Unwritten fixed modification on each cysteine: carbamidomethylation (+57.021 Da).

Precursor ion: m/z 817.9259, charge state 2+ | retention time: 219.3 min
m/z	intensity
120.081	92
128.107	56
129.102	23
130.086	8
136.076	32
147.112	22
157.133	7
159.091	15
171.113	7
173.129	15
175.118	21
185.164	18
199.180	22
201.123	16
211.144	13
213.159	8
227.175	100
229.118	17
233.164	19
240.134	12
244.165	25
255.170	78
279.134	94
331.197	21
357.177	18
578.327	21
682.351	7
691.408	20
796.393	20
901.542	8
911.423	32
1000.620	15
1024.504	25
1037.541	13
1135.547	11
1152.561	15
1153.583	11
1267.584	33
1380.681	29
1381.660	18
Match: (ac)-LVIDQIDNGFFSPK (0.99)
Monoisotopic mass: 1633.8352 Da
Mass error: +1.3 ppm
From protein: Glycogen phosphorylase, liver form (PYGL, P06737)
Species: Homo sapiens
Interpreted peaks: {"227.175": "a2", "120.081": "imm. F", "255.170": "b2", "128.107": "a1", "1267.584": "y11", "911.423": "y8", "1380.681": "y12", "1024.504": "y9", "244.165": "y2", "129.102": "y1-H2O", "147.112": "y1", "331.197": "y3", "796.393": "y7", "357.177": "int. IDQ", "185.164": "int. VI-CO", "229.118": "int. ID", "201.123": "int. ID-CO", "1152.561": "y10", "1135.547": "y10-NH3", "130.086": "y1-NH3", "213.159": "int. VI", "682.351": "y6"}

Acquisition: Sample origin: Homo sapiens. Sample conditions: strain: OVISE; material: cultured cells; genotype: ARID1A mutant with tet-inducible wild-type ARID1A; treatment: vehicle (DMSO); time: 96 h; medium: RPMI 1640 with 10% fetal calf serum. The proteins underwent trypsin digestion. Fragmentation used: HCD.